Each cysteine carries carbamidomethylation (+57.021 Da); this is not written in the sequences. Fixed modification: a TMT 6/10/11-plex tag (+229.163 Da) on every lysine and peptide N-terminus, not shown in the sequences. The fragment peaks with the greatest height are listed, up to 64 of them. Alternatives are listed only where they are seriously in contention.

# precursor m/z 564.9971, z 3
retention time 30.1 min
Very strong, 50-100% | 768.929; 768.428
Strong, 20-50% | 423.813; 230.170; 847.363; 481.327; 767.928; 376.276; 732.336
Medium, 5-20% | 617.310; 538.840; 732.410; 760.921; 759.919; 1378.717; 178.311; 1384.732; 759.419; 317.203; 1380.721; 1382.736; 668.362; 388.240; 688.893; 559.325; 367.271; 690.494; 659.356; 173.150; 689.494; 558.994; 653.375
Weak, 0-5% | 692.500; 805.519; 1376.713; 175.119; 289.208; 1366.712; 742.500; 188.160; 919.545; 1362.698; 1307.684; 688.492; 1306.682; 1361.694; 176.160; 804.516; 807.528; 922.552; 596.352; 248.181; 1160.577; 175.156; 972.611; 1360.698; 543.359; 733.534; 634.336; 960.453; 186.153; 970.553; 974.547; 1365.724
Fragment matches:
| m/z | ion |
|---|---|
| 230.17 | whole tag |
| 289.21 | a1 |
| 317.20 | b1 |
| 367.27 | y2++ |
| 376.28 | y1 |
| 388.24 | b2 |
| 423.81 | y3++ |
| 481.33 | y4++ |
| 538.84 | y5++ |
| 558.99 | prec-H2O+++ |
| 559.33 | prec-NH3+++ |
| 596.35 | y6++ |
| 617.31 | b4 |
| 653.38 | y7++ |
| 659.36 | b8++ |
| 688.89 | y8++ |
| 732.34 | b5 |
| 733.53 | y2 |
| 847.36 | b6 |
| 960.45 | b7 |
Plausible peptides:
- SANDDDLKK (0.99)
Modified residues: only the fixed ones
Theoretical neutral mass: 1691.9662 Da
Error: +1.9 ppm
Share of listed intensity explained: 41%
Backbone bonds with an ion: 8 of 8
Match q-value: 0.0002
Source protein: (thale cress) hypothetical protein (At4g28480, A0A178V4Q1)
Organism: Arabidopsis thaliana
Order not fixed by the main ion series: none

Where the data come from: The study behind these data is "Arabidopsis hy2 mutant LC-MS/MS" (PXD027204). Taxonomy: Arabidopsis thaliana. Recorded for this sample: strain: Col-4; material: seedlings; genotype: wild type; medium: half-strength Murashige and Skoog, 1% sucrose, agar; fraction: 5. Enzyme used for proteolysis: trypsin. The mass spectrometer used was Orbitrap Fusion Lumos, with HCD as the fragmentation method.